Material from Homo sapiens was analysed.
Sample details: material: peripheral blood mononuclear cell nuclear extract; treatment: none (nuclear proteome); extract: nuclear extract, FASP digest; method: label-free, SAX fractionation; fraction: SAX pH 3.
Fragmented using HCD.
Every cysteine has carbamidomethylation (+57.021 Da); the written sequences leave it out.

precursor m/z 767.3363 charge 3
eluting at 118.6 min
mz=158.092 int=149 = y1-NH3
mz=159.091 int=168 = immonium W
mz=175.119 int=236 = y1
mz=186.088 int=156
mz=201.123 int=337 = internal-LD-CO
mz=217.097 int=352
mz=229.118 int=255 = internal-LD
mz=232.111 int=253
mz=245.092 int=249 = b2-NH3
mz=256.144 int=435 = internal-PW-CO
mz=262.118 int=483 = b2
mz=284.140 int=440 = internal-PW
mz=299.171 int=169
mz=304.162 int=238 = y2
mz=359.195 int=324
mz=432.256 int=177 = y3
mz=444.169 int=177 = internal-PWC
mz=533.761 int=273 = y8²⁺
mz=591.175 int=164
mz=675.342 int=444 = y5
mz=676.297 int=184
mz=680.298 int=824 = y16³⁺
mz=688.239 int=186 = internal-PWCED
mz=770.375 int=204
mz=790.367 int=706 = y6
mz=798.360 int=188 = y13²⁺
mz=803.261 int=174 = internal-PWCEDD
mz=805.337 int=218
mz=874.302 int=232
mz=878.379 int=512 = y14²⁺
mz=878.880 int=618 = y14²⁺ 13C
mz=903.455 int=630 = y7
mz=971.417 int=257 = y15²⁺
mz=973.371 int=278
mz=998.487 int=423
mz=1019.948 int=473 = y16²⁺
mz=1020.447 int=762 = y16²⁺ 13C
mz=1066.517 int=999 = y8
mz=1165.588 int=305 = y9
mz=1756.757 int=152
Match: FNPWCEDDAVYLDNEKER [99%]
Mods: only the fixed ones; Formula: C100H142N26O35S; Theoretical neutral mass: 2298.9852 Da; Precursor mass error: +0.8 ppm; Intensity explained: 77%; Cleavages seen: 12 of 17; Protein match: Coagulation factor XIII A chain (F13A1, P00488); Protein positions: 185-202; Organism: Homo sapiens; Precursor neutral mass: 2298.987 Da; Stretches of unproven order: F1-N2, E6-A9, N14-E15